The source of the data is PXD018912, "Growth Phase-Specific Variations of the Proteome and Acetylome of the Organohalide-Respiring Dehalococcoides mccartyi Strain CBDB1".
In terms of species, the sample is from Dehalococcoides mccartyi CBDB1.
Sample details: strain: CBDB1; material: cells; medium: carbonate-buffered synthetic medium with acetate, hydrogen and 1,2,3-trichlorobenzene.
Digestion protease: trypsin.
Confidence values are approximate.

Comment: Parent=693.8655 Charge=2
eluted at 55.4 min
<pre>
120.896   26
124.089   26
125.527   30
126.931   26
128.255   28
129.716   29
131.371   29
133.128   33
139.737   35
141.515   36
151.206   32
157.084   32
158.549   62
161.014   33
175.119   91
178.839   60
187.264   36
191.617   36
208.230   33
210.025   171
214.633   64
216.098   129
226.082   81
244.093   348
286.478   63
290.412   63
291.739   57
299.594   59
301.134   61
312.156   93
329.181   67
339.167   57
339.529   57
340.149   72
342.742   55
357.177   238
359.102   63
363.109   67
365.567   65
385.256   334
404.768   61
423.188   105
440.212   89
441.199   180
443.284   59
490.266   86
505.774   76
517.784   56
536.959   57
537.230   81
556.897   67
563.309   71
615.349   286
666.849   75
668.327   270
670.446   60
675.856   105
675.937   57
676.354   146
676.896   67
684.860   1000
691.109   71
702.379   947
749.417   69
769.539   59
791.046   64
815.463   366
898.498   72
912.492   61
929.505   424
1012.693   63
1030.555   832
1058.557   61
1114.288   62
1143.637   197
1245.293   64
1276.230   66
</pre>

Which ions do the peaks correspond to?
mz,ion
175.119,y1 +R
385.256,y3 +PL
615.349,y5 +TE
702.379,y6 +S
815.463,y7 +L
929.505,y8 +N
1030.555,y9 +T
1143.637,y10 +I
244.093,b2 +QD
357.177,b3 +I
226.082,b2-H2O
339.167,b3-H2O
340.149,b3-NH3
440.212,b4-H2O
441.199,b4-NH3
668.327,b6-NH3
216.098,a2
329.181,a3
684.860,parent-H2O^2

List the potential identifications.
#1 QDITNLSTEPLR [99%]

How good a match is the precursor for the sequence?
That is an error of +1.0 ppm, since the calculated m/z is 693.8648.

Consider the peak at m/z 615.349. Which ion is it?
The peak at m/z 615.349 belongs to y5, i.e. the last 5 residues (TEPLR), charge 1+.